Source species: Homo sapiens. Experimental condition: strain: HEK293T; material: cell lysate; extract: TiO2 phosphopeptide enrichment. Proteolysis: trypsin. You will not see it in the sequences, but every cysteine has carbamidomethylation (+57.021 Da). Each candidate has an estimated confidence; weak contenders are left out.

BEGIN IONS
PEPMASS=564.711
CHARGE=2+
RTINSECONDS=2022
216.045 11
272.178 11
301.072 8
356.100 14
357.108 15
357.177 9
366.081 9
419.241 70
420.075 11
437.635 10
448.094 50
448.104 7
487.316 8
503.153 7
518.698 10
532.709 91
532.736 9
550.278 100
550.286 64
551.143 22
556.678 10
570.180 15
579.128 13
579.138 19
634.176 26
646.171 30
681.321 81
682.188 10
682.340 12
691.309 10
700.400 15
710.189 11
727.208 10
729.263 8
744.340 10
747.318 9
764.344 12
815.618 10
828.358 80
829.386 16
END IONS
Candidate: GY[+79.9663]M[+15.9949]MMFPR
ID confidence: confident
Calculated mass: 1127.4003 Da
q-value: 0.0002
Protein match: Insulin receptor substrate 4 (IRS4, O14654)
Protein positions: 742-749
Interpreted peaks: 419.241 = y3; 448.094 = b3; 532.709 = parent-CH4SO^2; 550.278 = y4; 551.143 = a4; 579.138 = b4; 681.321 = y5; 828.358 = y6